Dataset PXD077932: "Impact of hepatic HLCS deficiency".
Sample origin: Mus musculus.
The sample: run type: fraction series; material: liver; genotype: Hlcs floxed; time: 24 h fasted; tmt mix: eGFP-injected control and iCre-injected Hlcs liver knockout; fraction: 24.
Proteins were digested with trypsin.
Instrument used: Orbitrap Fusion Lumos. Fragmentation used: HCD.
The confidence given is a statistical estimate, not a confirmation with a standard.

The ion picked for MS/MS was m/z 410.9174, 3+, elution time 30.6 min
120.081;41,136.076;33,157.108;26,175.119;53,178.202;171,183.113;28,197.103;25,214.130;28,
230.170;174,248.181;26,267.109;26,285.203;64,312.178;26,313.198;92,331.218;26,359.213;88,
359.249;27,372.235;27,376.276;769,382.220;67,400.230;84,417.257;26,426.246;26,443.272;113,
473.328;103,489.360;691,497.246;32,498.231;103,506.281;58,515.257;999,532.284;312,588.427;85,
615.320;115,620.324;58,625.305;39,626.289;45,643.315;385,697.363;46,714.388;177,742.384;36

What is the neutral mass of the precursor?
That works out to 1229.730 Da: (m/z − 1.00728) × 3.

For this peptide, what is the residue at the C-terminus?
Lysine (K)

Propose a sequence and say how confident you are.
* RGVSDQVLK[TMT6plex], 99%

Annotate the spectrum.
* 515.257 = b5
* 376.276 = y1
* 489.360 = y2
* 643.315 = b6
* 714.388 = a7
* 230.170 = intact tag
* 615.320 = a6
* 498.231 = b5-NH3
* 313.198 = b3
* 588.427 = y3
* 400.230 = b4
* 382.220 = b4-H2O
* 285.203 = a3
* 626.289 = b6-NH3
* 625.305 = b6-H2O
* 742.384 = b7
* 497.246 = b5-H2O
* 214.130 = b2
* 372.235 = a4
* 359.249 = y1-NH3
* 197.103 = b2-NH3

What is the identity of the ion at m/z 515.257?
The peak at m/z 515.257 comes from b5, that is, the first 5 residues (RGVSD), charge 1+.

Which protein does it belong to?
ATP-binding cassette sub-family D member 3 (Abcd3, Q91VT3), residues 535 to 543.

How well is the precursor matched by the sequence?
The calculated m/z equals 410.9171; accordingly, the error equals +0.7 ppm.